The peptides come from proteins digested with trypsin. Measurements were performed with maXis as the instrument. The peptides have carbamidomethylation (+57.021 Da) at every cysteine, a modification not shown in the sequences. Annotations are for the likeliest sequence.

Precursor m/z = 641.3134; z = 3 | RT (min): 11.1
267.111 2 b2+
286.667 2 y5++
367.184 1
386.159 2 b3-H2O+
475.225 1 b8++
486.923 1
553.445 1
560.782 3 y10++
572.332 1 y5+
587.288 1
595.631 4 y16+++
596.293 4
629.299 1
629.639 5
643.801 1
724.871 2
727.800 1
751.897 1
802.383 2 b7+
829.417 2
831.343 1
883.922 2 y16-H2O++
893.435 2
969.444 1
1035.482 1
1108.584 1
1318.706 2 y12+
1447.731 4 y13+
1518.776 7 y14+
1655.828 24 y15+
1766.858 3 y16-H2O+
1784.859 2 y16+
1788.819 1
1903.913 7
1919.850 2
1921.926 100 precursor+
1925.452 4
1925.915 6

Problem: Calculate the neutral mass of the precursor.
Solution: 1920.918 Da = 3 × (m/z − 1.00728).

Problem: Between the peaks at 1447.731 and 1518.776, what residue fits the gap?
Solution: That is a gap of 71.045, so it matches alanine (A) (residue mass 71.037).

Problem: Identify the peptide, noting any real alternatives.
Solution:
1) HEHAEVVFTANDSGPRR - near certain